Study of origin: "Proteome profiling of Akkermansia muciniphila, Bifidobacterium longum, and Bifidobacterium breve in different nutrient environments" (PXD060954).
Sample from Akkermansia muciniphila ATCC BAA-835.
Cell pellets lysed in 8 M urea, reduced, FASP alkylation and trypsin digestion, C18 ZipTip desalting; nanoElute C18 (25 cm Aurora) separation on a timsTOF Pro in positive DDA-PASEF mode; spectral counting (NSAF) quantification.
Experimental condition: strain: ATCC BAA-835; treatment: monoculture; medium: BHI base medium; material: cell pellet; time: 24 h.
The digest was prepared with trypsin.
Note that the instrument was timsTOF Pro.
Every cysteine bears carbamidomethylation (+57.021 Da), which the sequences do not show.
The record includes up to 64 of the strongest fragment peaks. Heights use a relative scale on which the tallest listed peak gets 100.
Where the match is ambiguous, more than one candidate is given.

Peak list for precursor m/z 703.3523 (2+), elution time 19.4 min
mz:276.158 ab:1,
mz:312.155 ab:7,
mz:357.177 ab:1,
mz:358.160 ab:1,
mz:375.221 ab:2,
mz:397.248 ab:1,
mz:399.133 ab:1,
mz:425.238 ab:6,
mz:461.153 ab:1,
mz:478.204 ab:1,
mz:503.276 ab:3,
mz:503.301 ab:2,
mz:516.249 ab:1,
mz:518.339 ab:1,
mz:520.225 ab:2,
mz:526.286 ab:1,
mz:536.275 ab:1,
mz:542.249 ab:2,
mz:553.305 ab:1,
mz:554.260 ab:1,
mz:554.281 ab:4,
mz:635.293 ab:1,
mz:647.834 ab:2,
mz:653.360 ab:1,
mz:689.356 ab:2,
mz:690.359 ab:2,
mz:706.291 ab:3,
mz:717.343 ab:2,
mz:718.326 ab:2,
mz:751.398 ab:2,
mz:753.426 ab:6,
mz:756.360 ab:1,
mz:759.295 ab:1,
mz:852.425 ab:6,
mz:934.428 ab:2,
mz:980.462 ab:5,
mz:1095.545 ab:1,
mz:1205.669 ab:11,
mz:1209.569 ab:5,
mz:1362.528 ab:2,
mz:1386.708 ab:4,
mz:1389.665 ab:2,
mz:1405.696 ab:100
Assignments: y2 at 276.158; y3 at 375.221; y4 at 503.276; y5 at 689.356; y6 at 852.425; y9 at 1209.569; b3 at 312.155; b4 at 425.238; b5 at 554.281; b6 at 717.343; b5-H2O at 536.275; a5 at 526.286; precursor at 1405.696
Putative peptide: PVDLEYWQVEK (near certain)
Modified residues: none; Molecular formula: C66H96N14O20; Calculated monoisotopic mass: 1404.6925 Da; Intensity explained: 68%; Bond coverage: 8 of 10; Protein: Transcription termination/antitermination protein NusG (nusG, B2UQY7); Taxon: Akkermansia muciniphila; Observed mass: 1404.690 Da; Termini: one end was not made by the enzyme